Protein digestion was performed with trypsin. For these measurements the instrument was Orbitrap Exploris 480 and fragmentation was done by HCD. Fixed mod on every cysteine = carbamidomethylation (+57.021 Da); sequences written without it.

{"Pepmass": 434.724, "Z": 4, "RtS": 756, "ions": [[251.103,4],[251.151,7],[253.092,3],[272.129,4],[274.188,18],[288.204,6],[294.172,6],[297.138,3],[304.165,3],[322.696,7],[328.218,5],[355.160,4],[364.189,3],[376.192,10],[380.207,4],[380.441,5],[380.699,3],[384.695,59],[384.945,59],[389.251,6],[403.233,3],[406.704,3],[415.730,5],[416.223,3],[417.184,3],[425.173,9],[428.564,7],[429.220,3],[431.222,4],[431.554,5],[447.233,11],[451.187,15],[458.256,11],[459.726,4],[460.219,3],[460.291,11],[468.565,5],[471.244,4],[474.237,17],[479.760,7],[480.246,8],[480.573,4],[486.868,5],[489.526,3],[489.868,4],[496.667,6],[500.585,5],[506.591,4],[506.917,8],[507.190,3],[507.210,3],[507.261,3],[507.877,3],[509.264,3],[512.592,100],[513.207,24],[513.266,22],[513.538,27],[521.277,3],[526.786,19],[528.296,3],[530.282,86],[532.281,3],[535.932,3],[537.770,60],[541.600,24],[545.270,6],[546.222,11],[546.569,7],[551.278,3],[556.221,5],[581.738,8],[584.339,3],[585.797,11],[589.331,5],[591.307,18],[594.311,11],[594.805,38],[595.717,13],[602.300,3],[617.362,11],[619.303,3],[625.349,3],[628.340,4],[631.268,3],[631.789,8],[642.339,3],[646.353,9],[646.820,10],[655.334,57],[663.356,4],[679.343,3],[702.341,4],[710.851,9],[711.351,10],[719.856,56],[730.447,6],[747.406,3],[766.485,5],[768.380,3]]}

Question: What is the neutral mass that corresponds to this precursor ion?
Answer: Subtract 1.00728 from the m/z and multiply the result by 4: 1734.867 Da.

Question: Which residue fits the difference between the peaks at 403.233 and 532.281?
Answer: That is a gap of 129.048, so it matches glutamate (E) (residue mass 129.043).

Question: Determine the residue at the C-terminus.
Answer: The residue is arginine (R).

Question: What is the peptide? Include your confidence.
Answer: LSPEQEHNLREEVR
Est. probability: 99%

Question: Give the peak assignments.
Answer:
274.188 → y2
403.233 → y3
532.281 → y4
458.256 → y7++
526.786 → y8++
591.307 → y9++
655.334 → y10++
719.856 → y11++
480.246 → y11+++
768.380 → y12++
512.592 → y12+++
384.695 → y12++++
541.600 → y13+++
646.820 → y10-NH3++
710.851 → y11-H2O++
711.351 → y11-NH3++
355.160 → internal-PEQ
384.945 → y12++++ isotope